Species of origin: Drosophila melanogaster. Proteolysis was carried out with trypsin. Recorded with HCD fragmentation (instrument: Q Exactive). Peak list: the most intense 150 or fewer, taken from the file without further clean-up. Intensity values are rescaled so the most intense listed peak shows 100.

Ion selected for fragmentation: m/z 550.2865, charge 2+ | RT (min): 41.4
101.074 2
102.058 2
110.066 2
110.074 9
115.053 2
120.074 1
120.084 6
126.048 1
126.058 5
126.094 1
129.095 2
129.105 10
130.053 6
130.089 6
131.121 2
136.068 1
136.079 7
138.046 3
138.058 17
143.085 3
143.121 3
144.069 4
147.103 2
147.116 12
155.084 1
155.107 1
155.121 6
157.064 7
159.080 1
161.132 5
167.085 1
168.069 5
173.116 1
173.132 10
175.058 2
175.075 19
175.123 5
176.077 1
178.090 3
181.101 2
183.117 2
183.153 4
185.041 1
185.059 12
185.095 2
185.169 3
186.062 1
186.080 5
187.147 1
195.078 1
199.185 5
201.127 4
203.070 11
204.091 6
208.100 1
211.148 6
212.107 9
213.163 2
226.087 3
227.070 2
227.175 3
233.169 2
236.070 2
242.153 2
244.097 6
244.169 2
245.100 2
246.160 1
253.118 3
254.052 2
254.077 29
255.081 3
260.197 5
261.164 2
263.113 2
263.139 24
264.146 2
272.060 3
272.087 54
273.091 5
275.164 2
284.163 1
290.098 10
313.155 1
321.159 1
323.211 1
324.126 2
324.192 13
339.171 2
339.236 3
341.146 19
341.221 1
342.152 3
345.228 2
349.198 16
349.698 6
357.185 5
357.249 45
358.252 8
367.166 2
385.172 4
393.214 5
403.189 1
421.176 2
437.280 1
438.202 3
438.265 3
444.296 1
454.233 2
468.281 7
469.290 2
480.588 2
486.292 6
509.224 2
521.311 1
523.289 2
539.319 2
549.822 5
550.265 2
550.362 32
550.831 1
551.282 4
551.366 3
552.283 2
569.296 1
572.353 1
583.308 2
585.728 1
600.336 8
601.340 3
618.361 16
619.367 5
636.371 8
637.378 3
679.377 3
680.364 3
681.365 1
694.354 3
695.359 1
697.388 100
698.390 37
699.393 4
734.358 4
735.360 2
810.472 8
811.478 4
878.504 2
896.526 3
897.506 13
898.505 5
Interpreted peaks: {"260.197": "y2", "357.249": "y3", "486.292": "y4", "600.336": "y5", "697.388": "y6", "349.198": "y6 2+", "810.472": "y7", "897.506": "y8", "290.098": "b3", "339.236": "y3-H2O", "468.281": "y4-H2O", "583.308": "y5-NH3", "679.377": "y6-H2O", "680.364": "y6-NH3", "272.087": "b3-H2O", "385.172": "b4-H2O", "341.146": "internal PNE", "454.233": "internal LPNE", "551.282": "internal PNEPL", "273.091": "b3-H2O M+1", "342.152": "internal PNE M+1", "349.698": "y6 2+ M+1", "358.252": "y3 M+1", "552.283": "internal PNEPL M+1", "601.340": "y5 M+1", "681.365": "y6-NH3 M+1", "698.390": "y6 M+1", "699.393": "y6 M+2", "811.478": "y7 M+1", "898.505": "y8 M+1"}
Best match: DSSLPNEPLK, 0.99
Modified residues: none; Calculated monoisotopic mass: 1098.5557 Da; Error: +2.5 ppm; Share of listed intensity explained: 43%; Bond coverage: 7 of 9; Observed mass: 1098.558 Da; Order taken from the database: D1-S2, L9-K10